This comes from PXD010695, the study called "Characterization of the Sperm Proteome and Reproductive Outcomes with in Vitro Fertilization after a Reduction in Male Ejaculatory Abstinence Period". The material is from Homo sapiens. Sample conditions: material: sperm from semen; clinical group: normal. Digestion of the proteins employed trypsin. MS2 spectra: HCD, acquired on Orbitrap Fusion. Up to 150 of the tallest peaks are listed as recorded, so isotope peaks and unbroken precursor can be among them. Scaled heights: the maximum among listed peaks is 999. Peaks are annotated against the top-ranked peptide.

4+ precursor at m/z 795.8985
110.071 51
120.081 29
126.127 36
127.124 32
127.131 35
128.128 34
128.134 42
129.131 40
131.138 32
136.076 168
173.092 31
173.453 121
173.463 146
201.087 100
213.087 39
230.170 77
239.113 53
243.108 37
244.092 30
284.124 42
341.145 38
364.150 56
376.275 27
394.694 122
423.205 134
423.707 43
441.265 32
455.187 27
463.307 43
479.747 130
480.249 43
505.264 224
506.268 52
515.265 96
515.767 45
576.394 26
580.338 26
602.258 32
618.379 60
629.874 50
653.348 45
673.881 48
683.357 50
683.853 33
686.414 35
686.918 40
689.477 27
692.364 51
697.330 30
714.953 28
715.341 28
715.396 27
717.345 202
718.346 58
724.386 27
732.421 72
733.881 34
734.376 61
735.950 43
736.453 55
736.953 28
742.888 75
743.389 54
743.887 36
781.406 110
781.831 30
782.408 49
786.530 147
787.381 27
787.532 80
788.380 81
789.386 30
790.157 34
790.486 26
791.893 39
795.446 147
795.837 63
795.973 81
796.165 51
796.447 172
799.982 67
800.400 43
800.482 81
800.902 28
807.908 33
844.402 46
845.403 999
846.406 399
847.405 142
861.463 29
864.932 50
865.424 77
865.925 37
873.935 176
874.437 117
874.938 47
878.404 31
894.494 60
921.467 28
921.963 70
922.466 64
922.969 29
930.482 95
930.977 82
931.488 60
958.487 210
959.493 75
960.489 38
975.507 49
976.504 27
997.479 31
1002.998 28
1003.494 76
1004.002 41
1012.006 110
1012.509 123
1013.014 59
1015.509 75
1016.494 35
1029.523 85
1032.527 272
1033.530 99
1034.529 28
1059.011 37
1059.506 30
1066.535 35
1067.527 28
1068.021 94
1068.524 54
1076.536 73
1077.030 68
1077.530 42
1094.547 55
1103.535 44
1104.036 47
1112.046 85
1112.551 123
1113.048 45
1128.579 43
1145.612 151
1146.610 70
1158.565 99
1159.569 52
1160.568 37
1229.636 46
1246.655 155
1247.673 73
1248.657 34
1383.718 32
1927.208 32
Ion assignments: 110.071: Imm-H, 120.081: Imm-F, 126.127: reporter, 127.124: reporter, 127.131: reporter, 128.128: reporter, 128.134: reporter, 129.131: reporter, 131.138: reporter, 136.076: Imm-Y, 173.092: AE-CO internal, 201.087: AE internal, 213.087: PD internal, 230.170: intact tag, 239.113: TH internal, 243.108: y2-H2O, 244.092: y2-NH3, 284.124: APD internal, 341.145: GAPD internal, 364.150: AEY internal, 441.265: b3-CH4SO, 455.187: DTHT internal, 479.747: y6-NH3 2+, 480.249: y6-NH3 2+ isotope, 505.264: b3, 506.268: b3 isotope, 618.379: y3, 653.348: b5-CH4SO, 683.357: y10-H2O 2+, 683.853: y10-H2O 2+ isotope, 692.364: y10 2+, 715.396: y4-NH3, 717.345: b5, 718.346: b5 isotope, 724.386: b6-CH4SO, 732.421: y4, 733.881: y11-H2O 2+, 734.376: y11-NH3 2+, 742.888: y11 2+, 743.389: y11 2+ isotope, 743.887: y11 2+ 2nd isotope, 781.406: b7-CH4SO, 782.408: b7-CH4SO isotope, 788.380: b6, 789.386: b6 isotope, 791.893: y12-NH3 2+, 800.400: y12 2+, 800.902: y12 2+ isotope, 845.403: b7, 846.406: b7 isotope, 847.405: b7 2nd isotope, 861.463: y5, 864.932: y13-H2O 2+, 865.424: y13-NH3 2+, 865.925: y13-NH3 2+ isotope, 873.935: y13 2+, 874.437: y13 2+ isotope, 874.938: y13 2+ 2nd isotope, 894.494: b8-CH4SO, 921.467: y14-H2O 2+, 921.963: y14-NH3 2+, 922.466: y14-NH3 2+ isotope, 922.969: y14-NH3 2+ 2nd isotope, 930.482: y14 2+, 930.977: y14 2+ isotope, 958.487: b8, 959.493: b8 isotope, 960.489: b8 2nd isotope, 975.507: y6, 976.504: y6 isotope, 1002.998: y15-H2O 2+, 1003.494: y15-NH3 2+, 1004.002: y15-NH3 2+ isotope, 1012.006: y15 2+, 1012.509: y15 2+ isotope, 1013.014: y15 2+ 2nd isotope, 1015.509: y7-NH3, 1029.523: b9, 1032.527: y7, 1033.530: y7 isotope, 1034.529: y7 2nd isotope, 1068.021: y16-NH3 2+, 1068.524: y16-NH3 2+ isotope, 1076.536: y16 2+, 1077.030: y16 2+ isotope, 1077.530: y16 2+ 2nd isotope, 1103.535: b19 2+, 1104.036: b19 2+ isotope, 1112.046: y17 2+, 1112.551: y17 2+ isotope, 1113.048: y17 2+ 2nd isotope, 1128.579: y8-NH3, 1145.612: y8, 1146.610: y8 isotope, 1158.565: b10, 1159.569: b10 isotope, 1160.568: b10 2nd isotope, 1229.636: y9-NH3, 1246.655: y9, 1383.718: y10
Interpretation: (tmt)-M(ox)GAPDAGLAEYLFDTHTLGNENK(tmt)QN - 0.99
Modifications: a TMT 6/10/11-plex tag on the N-terminus, oxidation on M1 and a TMT 6/10/11-plex tag on K23 | Molecular formula: C132[13C]8H216N34[15N]2O46S | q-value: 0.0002 | Source protein: Ferritin, mitochondrial (FTMT, Q8N4E7) | Residues: 218-242 | Species: Homo sapiens | Order not fixed by the main ion series: M1-A3, P4-D5, K23-N25